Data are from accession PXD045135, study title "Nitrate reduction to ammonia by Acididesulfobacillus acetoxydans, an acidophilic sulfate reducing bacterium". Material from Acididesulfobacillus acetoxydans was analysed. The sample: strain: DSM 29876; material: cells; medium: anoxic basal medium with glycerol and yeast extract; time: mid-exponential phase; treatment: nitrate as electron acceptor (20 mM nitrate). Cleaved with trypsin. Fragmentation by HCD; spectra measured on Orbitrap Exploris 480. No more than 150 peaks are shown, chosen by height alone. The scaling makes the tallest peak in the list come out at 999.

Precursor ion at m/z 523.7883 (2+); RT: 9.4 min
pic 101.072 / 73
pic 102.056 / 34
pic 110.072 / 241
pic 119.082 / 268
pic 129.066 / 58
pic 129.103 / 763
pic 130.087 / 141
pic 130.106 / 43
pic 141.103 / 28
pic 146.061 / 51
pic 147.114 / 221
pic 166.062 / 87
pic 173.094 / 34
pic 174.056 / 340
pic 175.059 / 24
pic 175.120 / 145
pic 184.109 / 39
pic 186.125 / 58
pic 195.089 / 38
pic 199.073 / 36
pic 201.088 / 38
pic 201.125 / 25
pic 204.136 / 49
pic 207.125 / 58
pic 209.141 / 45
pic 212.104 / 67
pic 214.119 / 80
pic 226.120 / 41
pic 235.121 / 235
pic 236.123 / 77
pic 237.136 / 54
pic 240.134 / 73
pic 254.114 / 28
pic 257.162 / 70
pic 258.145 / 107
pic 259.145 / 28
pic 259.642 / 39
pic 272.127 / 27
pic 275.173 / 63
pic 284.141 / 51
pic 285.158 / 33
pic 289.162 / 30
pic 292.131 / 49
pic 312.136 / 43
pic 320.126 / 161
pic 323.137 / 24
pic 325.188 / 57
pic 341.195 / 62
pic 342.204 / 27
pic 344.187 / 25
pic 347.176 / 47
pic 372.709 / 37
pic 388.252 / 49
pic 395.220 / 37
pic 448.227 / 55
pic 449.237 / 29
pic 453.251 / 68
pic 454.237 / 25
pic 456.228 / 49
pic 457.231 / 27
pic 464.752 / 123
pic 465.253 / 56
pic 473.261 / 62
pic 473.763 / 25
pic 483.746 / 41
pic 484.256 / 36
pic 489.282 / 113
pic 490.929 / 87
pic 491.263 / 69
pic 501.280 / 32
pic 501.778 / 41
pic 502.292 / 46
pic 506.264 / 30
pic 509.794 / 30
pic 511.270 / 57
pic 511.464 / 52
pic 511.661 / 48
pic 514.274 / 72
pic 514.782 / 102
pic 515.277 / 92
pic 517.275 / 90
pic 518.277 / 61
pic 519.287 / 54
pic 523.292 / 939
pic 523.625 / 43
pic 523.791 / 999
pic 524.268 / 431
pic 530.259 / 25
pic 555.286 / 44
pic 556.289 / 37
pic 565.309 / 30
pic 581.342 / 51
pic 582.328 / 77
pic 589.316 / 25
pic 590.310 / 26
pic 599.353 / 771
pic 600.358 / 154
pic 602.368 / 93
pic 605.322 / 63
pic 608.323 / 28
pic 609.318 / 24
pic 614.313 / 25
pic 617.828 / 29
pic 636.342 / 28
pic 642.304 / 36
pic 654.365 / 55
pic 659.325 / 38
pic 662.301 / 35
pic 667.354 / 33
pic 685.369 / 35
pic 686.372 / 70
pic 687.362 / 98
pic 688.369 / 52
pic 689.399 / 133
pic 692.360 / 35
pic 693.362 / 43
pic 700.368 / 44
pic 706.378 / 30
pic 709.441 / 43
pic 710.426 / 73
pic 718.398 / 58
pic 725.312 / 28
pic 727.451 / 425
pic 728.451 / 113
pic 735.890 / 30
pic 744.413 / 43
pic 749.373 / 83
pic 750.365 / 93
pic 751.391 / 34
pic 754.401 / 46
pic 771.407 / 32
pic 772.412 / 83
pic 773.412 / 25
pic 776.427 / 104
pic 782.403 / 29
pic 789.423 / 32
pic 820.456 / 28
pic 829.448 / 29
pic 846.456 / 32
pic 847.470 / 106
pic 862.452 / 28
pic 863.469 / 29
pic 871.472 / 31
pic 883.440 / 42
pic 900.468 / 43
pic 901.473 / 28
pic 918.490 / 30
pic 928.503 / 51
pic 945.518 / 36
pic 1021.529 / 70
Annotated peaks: 147.11: y1, 275.17: y2, 388.25: y3, 502.29: y4, 599.35: y5, 727.45: y6, 945.52: y7, 473.26: y7++, 320.13: b2, 448.23: b3, 659.33: b5, 772.41: b6, 900.47: b7, 129.10: y1-H2O, 130.09: y1-NH3, 257.16: y2-H2O, 258.15: y2-NH3, 582.33: y5-NH3, 710.43: y6-NH3, 928.50: y7-NH3, 464.75: y7-NH3++, 642.30: b5-NH3, 754.40: b6-H2O, 883.44: b7-NH3, 292.13: a2, 744.41: a6, 514.78: precursor-H2O++, 515.28: precursor-NH3++, 523.79: precursor++, 325.19: PNL internal, 453.25: PNLQ internal, 101.07: imm(Q), 130.11: y1-H2O iso1, 465.25: y7-NH3++ iso1, 473.76: y7++ iso1, 600.36: y5 iso1, 728.45: y6 iso1, 773.41: b6 iso1, 901.47: b7 iso1
Suggested sequence: TW[+31.9898]KPNLQK
Estimated probability: 90%
Alternative assignments: n/a
PTMs: dioxidation on W2
Calculated monoisotopic mass: 1045.5556 Da
Precursor error: +6.1 ppm
Matched intensity: 42%
Bond coverage: 7 of 7
Precursor neutral mass: 1045.562 Da